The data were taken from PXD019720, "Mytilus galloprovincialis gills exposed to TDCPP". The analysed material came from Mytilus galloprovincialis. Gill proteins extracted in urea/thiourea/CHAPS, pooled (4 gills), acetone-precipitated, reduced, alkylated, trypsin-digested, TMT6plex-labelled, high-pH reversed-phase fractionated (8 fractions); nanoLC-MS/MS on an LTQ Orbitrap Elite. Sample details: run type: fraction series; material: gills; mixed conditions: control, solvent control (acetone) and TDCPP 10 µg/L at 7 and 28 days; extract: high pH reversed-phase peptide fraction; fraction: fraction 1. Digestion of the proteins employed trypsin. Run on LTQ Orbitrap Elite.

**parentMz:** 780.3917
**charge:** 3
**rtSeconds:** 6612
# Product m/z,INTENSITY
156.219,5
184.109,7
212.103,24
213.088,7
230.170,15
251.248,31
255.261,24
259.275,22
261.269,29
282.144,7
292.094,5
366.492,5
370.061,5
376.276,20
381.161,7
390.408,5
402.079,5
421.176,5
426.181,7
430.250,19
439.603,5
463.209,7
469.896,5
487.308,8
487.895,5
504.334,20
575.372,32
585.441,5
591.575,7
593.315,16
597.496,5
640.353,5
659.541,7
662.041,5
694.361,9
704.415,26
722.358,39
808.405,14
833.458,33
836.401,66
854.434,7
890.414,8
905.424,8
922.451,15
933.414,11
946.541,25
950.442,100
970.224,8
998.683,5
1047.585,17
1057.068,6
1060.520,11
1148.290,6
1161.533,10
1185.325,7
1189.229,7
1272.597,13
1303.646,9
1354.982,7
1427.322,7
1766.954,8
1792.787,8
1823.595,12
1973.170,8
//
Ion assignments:
376.276  y1 +K(tmt)
504.334  y2 +Q
575.372  y3 +A
704.415  y4 +E
833.458  y5 +E
946.541  y6 +L
1047.585  y7 +T
430.250  b2 +(tmt)-EA
593.315  b3 +Y
722.358  b4 +E
836.401  b5 +N
950.442  b6 +N
1161.533  b8 +PN
487.308  y2-NH3
933.414  b6-NH3
694.361  a4
808.405  a5
922.451  a6
184.109  internal NP-CO
212.103  internal NP
230.170  intact tag
Best candidate: (tmt)-EAYENNPNMTLEEAQK(tmt) (prob. 0.99)
Mods: a TMT 6/10/11-plex tag on the N-terminus and a TMT 6/10/11-plex tag on K16; Mass error: +0.7 ppm; Matched intensity: 59%; Backbone bonds with an ion: 13 of 15; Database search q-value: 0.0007; Measured neutral mass: 2338.153 Da; Stretches of unproven order: E1-A2, P7-N8